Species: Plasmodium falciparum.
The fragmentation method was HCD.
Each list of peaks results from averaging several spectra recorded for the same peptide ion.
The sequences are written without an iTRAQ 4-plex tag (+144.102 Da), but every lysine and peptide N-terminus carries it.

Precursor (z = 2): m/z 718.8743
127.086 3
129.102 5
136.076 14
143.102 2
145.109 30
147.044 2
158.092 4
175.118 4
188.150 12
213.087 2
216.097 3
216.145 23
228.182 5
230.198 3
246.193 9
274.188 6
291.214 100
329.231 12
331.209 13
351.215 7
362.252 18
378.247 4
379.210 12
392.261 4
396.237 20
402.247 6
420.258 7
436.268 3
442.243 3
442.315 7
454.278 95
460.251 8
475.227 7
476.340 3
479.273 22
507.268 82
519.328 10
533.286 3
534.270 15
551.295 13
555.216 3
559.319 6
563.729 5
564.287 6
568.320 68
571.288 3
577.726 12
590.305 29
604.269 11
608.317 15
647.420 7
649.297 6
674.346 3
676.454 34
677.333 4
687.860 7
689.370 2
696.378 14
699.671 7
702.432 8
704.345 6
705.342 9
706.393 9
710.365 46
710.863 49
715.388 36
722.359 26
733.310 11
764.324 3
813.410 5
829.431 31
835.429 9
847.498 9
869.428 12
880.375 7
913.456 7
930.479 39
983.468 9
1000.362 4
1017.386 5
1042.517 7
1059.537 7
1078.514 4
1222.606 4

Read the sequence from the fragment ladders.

Precursor neutral mass is 1435.734 Da (m/z 718.8743, charge state 2+).

For the y series, read from the C-terminus and start from water plus a proton (19.018):
y1 291.214: +272.196 = K(+144.10)
y2 454.278: +163.064 = Y
y3 568.320: +114.042 = N
y4 715.388: +147.068 = F
y5 829.431: +114.043 = N
y6 930.479: +101.048 = T
Delta (MH+ - last y): 506.26 = an unresolved gap

Reading the b ions from the N-terminus, with a proton (1.007) as the start:
b1 216.145: +215.138 = A with the terminal +144.10
b2 379.210: +163.065 = Y
b3 507.268: +128.058 = Q
b4 608.317: +101.049 = T
b5 722.359: +114.042 = N
b6 869.428: +147.069 = F
b7 983.468: +114.040 = N
Final b -> MH+ less water: 435.26 = a gap consistent with K(+144.10) + Y

Answer: the peptide is AYQTNFNYK, with calculated mass 1435.734 Da.

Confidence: 99%
Matched peaks: 136.076: imm. Y, 145.109: intact tag, 188.150: a1+, 216.097: int(TN), 216.145: b1+, 274.188: y1-NH3+, 291.214: y1+, 351.215: a2+, 379.210: b2+, 436.268: y2-H2O+, 454.278: y2+, 479.273: a3+, 507.268: b3+, 551.295: y3-NH3+, 568.320: y3+, 590.305: b4-H2O+, 608.317: b4+, 704.345: b5-H2O+, 710.365: precursor-NH3++, 710.863: precursor-NH3++ isotope, 715.388: y4+, 722.359: b5+, 829.431: y5+, 869.428: b6+, 913.456: y6-NH3+, 930.479: y6+, 983.468: b7+